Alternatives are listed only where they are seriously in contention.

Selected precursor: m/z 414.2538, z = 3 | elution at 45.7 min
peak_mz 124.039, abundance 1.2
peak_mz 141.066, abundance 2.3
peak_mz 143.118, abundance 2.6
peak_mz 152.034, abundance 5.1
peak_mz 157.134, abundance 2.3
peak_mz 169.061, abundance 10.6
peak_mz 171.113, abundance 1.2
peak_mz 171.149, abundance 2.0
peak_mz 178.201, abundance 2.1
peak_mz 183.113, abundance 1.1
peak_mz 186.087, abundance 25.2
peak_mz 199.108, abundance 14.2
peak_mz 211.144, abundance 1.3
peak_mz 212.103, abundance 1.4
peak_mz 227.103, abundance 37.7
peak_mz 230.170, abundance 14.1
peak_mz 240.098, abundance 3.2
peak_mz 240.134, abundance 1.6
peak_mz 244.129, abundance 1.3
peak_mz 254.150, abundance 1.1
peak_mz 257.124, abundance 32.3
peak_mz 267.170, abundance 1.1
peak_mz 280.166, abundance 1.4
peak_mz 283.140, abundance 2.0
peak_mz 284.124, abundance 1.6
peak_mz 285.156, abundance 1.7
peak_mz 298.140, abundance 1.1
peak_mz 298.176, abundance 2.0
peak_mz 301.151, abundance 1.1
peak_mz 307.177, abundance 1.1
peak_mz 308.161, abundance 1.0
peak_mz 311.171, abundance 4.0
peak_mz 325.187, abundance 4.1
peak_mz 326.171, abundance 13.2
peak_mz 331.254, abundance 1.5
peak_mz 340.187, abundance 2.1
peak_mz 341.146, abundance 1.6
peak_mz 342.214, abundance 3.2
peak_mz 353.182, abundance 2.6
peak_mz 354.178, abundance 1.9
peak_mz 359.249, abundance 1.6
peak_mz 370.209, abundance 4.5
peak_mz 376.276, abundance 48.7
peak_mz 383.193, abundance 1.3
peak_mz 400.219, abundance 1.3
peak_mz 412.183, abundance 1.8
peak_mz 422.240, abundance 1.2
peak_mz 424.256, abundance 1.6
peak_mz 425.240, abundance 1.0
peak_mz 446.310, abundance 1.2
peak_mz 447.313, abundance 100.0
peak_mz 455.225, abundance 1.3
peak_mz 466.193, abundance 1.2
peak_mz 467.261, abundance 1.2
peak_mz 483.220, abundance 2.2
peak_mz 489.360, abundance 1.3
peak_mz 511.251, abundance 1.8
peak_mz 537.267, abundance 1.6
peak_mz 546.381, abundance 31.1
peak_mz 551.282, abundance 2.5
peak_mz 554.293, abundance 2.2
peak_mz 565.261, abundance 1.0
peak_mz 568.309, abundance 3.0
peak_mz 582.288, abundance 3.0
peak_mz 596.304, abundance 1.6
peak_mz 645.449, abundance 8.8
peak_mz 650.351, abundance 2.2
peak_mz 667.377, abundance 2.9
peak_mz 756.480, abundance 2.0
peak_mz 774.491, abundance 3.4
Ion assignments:
mz,ion
376.276,y(1)
447.313,y(2)
546.381,y(3)
645.449,y(4)
774.491,y(5)
186.087,b(2)
257.124,b(3)
370.209,b(4)
467.261,b(5)
596.304,b(6)
359.249,y(1)-NH3
756.480,y(5)-H2O
169.061,b(2)-NH3
240.098,b(3)-NH3
353.182,b(4)-NH3
342.214,a(4)
568.309,a(6)
143.118,internal-VA-CO
171.113,internal-VA
199.108,internal-PE-CO
211.144,internal-LP
227.103,internal-PE
308.161,internal-PEV-H2O
326.171,internal-PEV
340.187,internal-LPE
425.240,internal-PEVV
230.170,cleaved tag
Candidate: GQALPEVVAK(+229.16)
Match confidence: high
Mods: a TMT 6/10/11-plex tag on K10; Theoretical neutral mass: 1239.7390 Da; Precursor mass error: +0.5 ppm; Bonds covered: 8 of 9; From protein: Cytosolic 10-formyltetrahydrofolate dehydrogenase (Aldh1l1, Q8R0Y6); Observed mass: 1239.740 Da; Residues whose order the peaks leave open: G1-Q2

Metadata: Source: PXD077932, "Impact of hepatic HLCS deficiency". Species sampled: Mus musculus. Digestion: trypsin. Note that the data were acquired on Orbitrap Fusion Lumos with HCD fragmentation.